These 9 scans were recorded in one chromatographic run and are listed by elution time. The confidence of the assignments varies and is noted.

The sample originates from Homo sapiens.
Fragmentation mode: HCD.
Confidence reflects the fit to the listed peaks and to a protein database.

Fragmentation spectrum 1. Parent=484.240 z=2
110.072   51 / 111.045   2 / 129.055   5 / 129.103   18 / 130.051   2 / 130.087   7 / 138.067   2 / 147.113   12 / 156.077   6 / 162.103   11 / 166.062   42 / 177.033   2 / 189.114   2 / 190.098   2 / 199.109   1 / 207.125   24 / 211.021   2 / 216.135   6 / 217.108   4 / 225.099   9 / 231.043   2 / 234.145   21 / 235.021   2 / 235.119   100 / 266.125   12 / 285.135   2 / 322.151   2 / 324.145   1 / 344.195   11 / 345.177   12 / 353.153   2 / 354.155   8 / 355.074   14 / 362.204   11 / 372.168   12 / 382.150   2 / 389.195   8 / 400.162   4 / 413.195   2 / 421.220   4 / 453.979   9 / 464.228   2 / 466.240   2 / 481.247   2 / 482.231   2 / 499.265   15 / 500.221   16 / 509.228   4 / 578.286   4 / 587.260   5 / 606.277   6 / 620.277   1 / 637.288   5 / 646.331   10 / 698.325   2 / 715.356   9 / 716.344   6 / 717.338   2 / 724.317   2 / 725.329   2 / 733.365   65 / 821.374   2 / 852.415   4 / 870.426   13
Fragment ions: 110.072 -> imm H | 129.103 -> y1-H2O | 130.087 -> y1-NH3 | 147.113 -> y1 | 207.125 -> a2 | 216.135 -> y2-H2O | 217.108 -> b2-H2O | 225.099 -> HS internal | 234.145 -> y2 | 235.119 -> b2 | 266.125 -> HQ internal | 285.135 -> FH internal | 322.151 -> b3 | 344.195 -> y3-H2O | 345.177 -> y3-NH3 | 354.155 -> HSF-H2O internal | 362.204 -> y3 | 372.168 -> HSF internal | 413.195 -> FHQ internal | 481.247 -> y4-H2O | 482.231 -> y4-NH3 | 499.265 -> y4 | 509.228 -> HSFH internal | 578.286 -> a5 | 606.277 -> b5 | 646.331 -> y5 | 715.356 -> y6-H2O | 716.344 -> y6-NH3 | 733.365 -> y6 | 821.374 -> b7 | 852.415 -> y7-H2O | 870.426 -> y7
Ranking:
1. PHSFHQSK (confidence 99%)
Theoretical neutral mass: 966.4672 Da
Matched intensity: 74%
Precursor neutral mass: 966.465 Da

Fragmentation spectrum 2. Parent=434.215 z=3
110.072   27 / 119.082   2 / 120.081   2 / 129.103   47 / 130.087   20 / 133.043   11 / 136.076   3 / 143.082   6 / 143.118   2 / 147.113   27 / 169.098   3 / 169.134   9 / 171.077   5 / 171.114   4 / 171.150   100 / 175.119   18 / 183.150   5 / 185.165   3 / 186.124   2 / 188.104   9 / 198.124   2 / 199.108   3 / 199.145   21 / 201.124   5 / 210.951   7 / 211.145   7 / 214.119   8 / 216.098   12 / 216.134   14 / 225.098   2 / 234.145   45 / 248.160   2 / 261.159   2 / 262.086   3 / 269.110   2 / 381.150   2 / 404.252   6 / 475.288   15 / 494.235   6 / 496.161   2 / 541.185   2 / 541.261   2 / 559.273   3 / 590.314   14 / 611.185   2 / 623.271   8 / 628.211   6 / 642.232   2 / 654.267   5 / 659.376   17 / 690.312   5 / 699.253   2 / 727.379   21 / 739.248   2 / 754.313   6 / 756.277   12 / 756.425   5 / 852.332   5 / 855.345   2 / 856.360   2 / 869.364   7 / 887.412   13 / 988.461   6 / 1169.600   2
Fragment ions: 110.072 -> imm H | 129.103 -> y1-H2O | 130.087 -> y1-NH3 | 133.043 -> imm C(cam) | 143.118 -> GI-CO internal | 147.113 -> y1 | 171.114 -> GI internal | 171.150 -> a2 | 186.124 -> VN-CO internal | 188.104 -> NT-CO internal | 199.145 -> b2 | 201.124 -> IS internal | 214.119 -> VN internal | 216.098 -> NT internal | 216.134 -> y2-H2O | 234.145 -> y2 | 262.086 -> TC[+57.0215] internal | 381.150 -> HDAG internal | 404.252 -> y4 | 475.288 -> y5 | 590.314 -> y6 | 727.379 -> y7 | 887.412 -> y8 | 988.461 -> y9
Ranking:
1. VVNTC[+57.0215]HDAGISK (confidence 99%)
Theoretical neutral mass: 1299.6241 Da
Matched intensity: 70%
Precursor neutral mass: 1299.623 Da

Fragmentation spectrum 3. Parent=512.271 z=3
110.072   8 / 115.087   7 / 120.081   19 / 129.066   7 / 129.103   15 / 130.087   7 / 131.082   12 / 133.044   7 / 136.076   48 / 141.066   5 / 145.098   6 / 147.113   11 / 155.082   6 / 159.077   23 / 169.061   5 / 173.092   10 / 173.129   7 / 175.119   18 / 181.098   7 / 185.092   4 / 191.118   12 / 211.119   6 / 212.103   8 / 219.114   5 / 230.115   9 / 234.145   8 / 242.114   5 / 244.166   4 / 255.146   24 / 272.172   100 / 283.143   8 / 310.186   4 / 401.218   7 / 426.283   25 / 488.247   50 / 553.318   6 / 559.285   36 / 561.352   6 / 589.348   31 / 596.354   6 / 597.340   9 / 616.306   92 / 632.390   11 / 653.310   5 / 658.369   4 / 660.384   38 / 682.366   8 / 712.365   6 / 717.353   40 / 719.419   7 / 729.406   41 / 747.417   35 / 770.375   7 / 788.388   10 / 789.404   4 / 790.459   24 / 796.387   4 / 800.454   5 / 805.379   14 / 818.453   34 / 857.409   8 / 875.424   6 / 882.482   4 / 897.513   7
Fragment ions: 129.066 -> GA internal | 131.082 -> AS-CO internal | 136.076 -> imm Y | 141.066 -> AS-H2O internal | 145.098 -> AT-CO internal | 155.082 -> AT-H2O internal | 159.077 -> AS internal | 173.092 -> AT internal | 175.119 -> y1 | 211.119 -> b2-NH3 | 212.103 -> ASA-H2O internal | 230.115 -> ASA internal | 255.146 -> y2-NH3 | 272.172 -> y2 | 310.186 -> b3-NH3 | 401.218 -> y3 | 426.283 -> b4 | 488.247 -> y4 | 559.285 -> y5 | 561.352 -> a5 | 589.348 -> b5 | 616.306 -> y6 | 632.390 -> a6 | 660.384 -> b6 | 717.353 -> y7 | 719.419 -> a7 | 729.406 -> b7-H2O | 747.417 -> b7 | 770.375 -> y8-H2O | 788.388 -> y8 | 790.459 -> a8 | 818.453 -> b8 | 857.409 -> y9-H2O | 875.424 -> y9
Ranking:
1. ARVVYASATGASEPR (confidence 99%)
Theoretical neutral mass: 1533.7900 Da
Matched intensity: 78%
Precursor neutral mass: 1533.791 Da

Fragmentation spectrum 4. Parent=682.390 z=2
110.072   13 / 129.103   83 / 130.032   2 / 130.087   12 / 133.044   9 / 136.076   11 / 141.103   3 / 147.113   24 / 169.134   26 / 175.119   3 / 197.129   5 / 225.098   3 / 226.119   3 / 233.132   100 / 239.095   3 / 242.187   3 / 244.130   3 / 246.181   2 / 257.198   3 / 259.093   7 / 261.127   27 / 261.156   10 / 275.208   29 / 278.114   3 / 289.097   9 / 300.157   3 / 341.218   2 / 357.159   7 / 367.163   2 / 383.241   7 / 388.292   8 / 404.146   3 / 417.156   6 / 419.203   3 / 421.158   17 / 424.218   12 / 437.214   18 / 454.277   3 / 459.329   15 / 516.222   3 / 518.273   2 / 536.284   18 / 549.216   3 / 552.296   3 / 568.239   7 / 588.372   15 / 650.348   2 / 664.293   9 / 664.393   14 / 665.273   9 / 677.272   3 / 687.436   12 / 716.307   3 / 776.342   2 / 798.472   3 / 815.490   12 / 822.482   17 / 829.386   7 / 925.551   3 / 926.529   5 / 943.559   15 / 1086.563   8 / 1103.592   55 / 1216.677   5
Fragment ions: 129.103 -> y1-H2O | 130.087 -> y1-NH3 | 133.044 -> imm C(cam) | 147.113 -> y1 | 257.198 -> y2-H2O | 261.156 -> b2 | 275.208 -> y2 | 536.284 -> b9-H2O(2+) | 798.472 -> y7-NH3 | 815.490 -> y7
Ranking:
1. FLC[+57.0215]KKVESPKK (confidence 65%)
2. something unlisted (confidence 35%)
Precursor neutral mass: 1362.765 Da
Looks chimeric with: M[+15.9949]IC[+57.0215]QQVEAIKK (2+, m/z 682.36): 261.127 -> b2 | 388.292 -> y3 | 421.158 -> b3 | 459.329 -> y4 | 549.216 -> b4 | 588.372 -> y5 | 677.272 -> b5 | 687.436 -> y6 | 776.342 -> b6 | 943.559 -> y8 | 1103.592 -> y9 | 1216.677 -> y10

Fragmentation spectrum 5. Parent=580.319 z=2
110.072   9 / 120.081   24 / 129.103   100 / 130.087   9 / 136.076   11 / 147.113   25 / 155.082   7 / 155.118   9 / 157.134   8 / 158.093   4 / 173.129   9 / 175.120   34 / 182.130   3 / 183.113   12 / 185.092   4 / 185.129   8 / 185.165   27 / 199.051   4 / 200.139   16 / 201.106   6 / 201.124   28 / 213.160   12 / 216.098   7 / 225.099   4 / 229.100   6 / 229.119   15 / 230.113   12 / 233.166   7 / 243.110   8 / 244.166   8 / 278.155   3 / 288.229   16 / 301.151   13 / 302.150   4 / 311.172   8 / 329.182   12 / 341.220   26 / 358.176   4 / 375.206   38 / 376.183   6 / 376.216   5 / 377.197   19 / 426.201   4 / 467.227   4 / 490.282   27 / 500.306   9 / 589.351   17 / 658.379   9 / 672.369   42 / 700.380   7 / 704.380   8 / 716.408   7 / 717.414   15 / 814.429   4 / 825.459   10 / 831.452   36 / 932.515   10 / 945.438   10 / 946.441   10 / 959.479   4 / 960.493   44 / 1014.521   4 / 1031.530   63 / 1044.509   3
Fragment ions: 158.093 -> y1-NH3 | 175.120 -> y1 | 182.130 -> b2-H2O | 183.113 -> b2-NH3 | 200.139 -> b2 | 311.172 -> b3-H2O | 329.182 -> b3 | 341.220 -> QVL internal | 377.197 -> y3 | 426.201 -> b4-NH3 | 490.282 -> y4 | 589.351 -> y5 | 700.380 -> y6-NH3 | 717.414 -> y6 | 814.429 -> y7-NH3 | 831.452 -> y7 | 960.493 -> y8 | 1031.530 -> y9
Ranking:
1. KAENQVLAMR (confidence 99%)
Theoretical neutral mass: 1158.6179 Da
Matched intensity: 37%
Precursor neutral mass: 1158.623 Da

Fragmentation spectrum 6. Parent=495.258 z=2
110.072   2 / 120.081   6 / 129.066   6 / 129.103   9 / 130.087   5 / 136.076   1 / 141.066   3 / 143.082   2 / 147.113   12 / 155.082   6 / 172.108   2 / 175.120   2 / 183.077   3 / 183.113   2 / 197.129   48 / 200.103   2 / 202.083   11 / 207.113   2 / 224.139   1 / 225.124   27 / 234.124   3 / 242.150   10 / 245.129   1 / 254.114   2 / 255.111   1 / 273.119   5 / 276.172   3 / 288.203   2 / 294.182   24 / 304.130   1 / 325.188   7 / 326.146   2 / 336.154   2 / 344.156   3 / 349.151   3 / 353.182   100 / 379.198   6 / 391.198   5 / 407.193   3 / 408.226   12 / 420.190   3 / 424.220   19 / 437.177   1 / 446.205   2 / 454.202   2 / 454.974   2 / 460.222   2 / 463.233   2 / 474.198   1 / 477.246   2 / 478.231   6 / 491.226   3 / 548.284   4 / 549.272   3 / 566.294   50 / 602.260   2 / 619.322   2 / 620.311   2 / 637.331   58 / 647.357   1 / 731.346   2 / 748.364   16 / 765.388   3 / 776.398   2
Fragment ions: 120.081 -> imm F | 129.103 -> y1-H2O | 130.087 -> y1-NH3 | 143.082 -> AA internal | 147.113 -> y1 | 172.108 -> QA-CO internal | 197.129 -> a2 | 200.103 -> QA internal | 202.083 -> SN internal | 207.113 -> b2-H2O | 225.124 -> b2 | 242.150 -> LQ internal | 255.111 -> ASN-H2O internal | 273.119 -> ASN internal | 276.172 -> y2-H2O | 294.182 -> y2 | 325.188 -> a3 | 336.154 -> b3-NH3 | 344.156 -> AASN internal | 349.151 -> SNF internal | 353.182 -> b3 | 391.198 -> y3-NH3 | 407.193 -> b4-NH3 | 408.226 -> y3 | 420.190 -> ASNF internal | 424.220 -> b4 | 477.246 -> b5-H2O | 478.231 -> b5-NH3 | 548.284 -> y5-H2O | 549.272 -> y5-NH3 | 566.294 -> y5 | 619.322 -> y6-H2O | 620.311 -> y6-NH3 | 637.331 -> y6 | 748.364 -> y7-NH3 | 765.388 -> y7
Ranking:
1. [-17.0265]-QLQAASNFK (confidence 99%)
Theoretical neutral mass: 988.4978 Da
Matched intensity: 88%
Precursor neutral mass: 988.501 Da

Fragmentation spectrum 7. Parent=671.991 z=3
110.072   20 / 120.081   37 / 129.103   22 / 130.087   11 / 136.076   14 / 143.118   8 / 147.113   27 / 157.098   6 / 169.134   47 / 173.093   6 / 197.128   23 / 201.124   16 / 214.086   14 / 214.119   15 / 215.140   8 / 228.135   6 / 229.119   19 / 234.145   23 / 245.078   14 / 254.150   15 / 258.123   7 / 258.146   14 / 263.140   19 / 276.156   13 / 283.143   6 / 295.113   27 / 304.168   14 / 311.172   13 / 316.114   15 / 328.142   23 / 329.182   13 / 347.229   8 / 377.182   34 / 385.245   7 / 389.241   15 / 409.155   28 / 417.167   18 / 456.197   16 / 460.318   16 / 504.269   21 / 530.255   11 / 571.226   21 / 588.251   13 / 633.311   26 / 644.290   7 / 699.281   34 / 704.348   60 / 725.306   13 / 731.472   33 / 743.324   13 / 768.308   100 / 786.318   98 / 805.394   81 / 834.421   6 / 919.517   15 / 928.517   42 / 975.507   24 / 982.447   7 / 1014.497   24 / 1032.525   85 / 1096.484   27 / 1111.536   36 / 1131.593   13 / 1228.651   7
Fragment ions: 110.072 -> imm H | 120.081 -> imm F | 129.103 -> y1-H2O | 130.087 -> y1-NH3 | 147.113 -> y1 | 157.098 -> VG internal | 169.134 -> PV-CO internal | 173.093 -> TA internal | 197.128 -> PV internal | 201.124 -> DI-CO internal | 214.119 -> VGG internal | 215.140 -> LT internal | 228.135 -> GGL internal | 229.119 -> DI internal | 245.078 -> ED internal | 254.150 -> PVG internal | 258.146 -> y2-H2O | 276.156 -> y2 | 311.172 -> PVGG internal | 316.114 -> AED internal | 328.142 -> b2 | 329.182 -> GGLT internal | 389.241 -> y3 | 456.197 -> b3 | 504.269 -> y4 | 571.226 -> b4 | 633.311 -> y5 | 699.281 -> b5 | 704.348 -> y6 | 768.308 -> b6-H2O | 786.318 -> b6 | 805.394 -> y7 | 975.507 -> y9 | 982.447 -> b8 | 1032.525 -> y10 | 1096.484 -> b10 | 1131.593 -> y11 | 1228.651 -> y12
Ranking:
1. [+43.0058]-FHQDQSPVGGLTAEDIEK (confidence 99%)
Theoretical neutral mass: 2012.9439 Da
Matched intensity: 69%
Precursor neutral mass: 2012.951 Da

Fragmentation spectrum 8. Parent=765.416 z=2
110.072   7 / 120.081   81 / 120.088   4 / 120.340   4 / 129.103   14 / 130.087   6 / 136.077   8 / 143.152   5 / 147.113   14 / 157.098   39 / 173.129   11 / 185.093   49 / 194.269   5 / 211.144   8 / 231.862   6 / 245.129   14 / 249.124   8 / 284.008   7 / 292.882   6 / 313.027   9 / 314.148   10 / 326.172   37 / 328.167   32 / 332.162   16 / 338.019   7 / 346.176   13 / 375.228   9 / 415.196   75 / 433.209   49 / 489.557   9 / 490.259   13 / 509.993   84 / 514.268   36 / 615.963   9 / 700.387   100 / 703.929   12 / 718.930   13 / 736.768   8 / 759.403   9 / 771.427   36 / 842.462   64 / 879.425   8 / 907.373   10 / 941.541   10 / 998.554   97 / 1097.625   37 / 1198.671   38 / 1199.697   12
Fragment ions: 130.087 -> y1-NH3 | 147.113 -> y1 | 700.387 -> y7 | 771.427 -> y8 | 842.462 -> y9 | 998.554 -> y10 | 1097.625 -> y11
Ranking:
1. RM[+15.9949]EVRAAPGLTANK (confidence 85%)
2. something unlisted (confidence 15%)
Theoretical neutral mass: 1528.8144 Da
Matched intensity: 31%
Precursor neutral mass: 1528.817 Da

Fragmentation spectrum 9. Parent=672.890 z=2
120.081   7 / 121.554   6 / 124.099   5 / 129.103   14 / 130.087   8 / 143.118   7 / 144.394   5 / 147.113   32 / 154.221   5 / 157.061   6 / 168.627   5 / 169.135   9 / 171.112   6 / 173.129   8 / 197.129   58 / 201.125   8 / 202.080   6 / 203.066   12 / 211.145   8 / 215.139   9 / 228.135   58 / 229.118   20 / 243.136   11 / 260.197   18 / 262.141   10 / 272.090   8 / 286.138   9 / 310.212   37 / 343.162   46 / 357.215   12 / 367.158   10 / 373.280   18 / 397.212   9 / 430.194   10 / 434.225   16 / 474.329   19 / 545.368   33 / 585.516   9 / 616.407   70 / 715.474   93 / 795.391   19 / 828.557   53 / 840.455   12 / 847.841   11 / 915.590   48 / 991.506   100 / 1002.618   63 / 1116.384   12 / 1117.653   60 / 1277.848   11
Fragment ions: 129.103 -> y1-H2O | 130.087 -> y1-NH3 | 143.118 -> GL-CO internal | 147.113 -> y1 | 171.112 -> GL internal | 173.129 -> SL-CO internal | 197.129 -> TL-H2O internal | 201.125 -> SL internal | 203.066 -> DS internal | 215.139 -> TL internal | 228.135 -> b3 | 229.118 -> LD internal | 260.197 -> y2 | 286.138 -> GLD internal | 343.162 -> b4 | 357.215 -> AATL internal | 373.280 -> y3 | 430.194 -> b5 | 474.329 -> y4 | 545.368 -> y5 | 616.407 -> y6 | 715.474 -> y7 | 828.557 -> y8 | 915.590 -> y9 | 1002.618 -> y10 | 1117.653 -> y11
Ranking:
1. GGLDSSLVAATLLK (confidence 99%)
Theoretical neutral mass: 1343.7660 Da
Matched intensity: 70%
Precursor neutral mass: 1343.765 Da